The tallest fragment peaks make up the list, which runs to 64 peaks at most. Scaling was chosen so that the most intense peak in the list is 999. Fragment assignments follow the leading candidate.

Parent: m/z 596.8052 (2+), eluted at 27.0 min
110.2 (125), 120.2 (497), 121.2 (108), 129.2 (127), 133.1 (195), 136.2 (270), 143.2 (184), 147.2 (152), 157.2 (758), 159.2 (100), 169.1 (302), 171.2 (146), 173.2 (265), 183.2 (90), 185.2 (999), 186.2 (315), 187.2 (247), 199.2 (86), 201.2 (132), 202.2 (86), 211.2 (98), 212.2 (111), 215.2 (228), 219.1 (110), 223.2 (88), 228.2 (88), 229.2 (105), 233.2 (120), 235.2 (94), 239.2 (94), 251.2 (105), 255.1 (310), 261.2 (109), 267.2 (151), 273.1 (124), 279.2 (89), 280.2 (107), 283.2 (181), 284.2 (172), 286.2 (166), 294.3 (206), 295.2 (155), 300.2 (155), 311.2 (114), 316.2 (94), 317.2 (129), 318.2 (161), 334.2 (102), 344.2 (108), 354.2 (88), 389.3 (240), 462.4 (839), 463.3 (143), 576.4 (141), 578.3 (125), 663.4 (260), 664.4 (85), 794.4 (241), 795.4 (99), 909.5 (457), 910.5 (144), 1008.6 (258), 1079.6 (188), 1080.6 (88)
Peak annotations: 147.2 = y(1); 294.3 = y(2); 462.4 = y(4); 576.4 = y(5); 663.4 = y(6); 794.4 = y(7); 909.5 = y(8); 1008.6 = y(9); 1079.6 = y(10); 185.2 = b(2); 129.2 = y(1)-H2O; 157.2 = a(2); 120.2 = immonium F; 463.3 = y(4) 13C; 664.4 = y(6) 13C; 795.4 = y(7) 13C; 910.5 = y(8) 13C; 1080.6 = y(10) 13C
Top hit: IAVDMSNPAFK
Estimated probability: 99%
Modified residues: none
Elemental formula: C53H85N13O16S
Monoisotopic mass: 1191.5958 Da
Precursor mass error: +0.0 ppm
Cleavages seen: 9 of 10
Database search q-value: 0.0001
Protein: Uncharacterized protein LOC412607 isoform X1 (LOC412607, A0A7M7LR70)
Location: 241-251
Species: Apis mellifera
Observed mass: 1191.596 Da

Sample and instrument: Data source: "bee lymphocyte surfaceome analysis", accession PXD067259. Species of origin: Apis mellifera. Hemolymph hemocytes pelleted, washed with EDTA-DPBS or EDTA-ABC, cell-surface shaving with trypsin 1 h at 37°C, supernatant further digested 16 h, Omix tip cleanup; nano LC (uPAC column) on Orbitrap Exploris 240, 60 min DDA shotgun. Experimental condition: material: hemocytes; extract: cell-surface tryptic shaving peptides. Protease: trypsin. The instrument in this experiment was Orbitrap Exploris 240; ions were fragmented by HCD. Expect fragment mass errors of up to 0.5 m/z.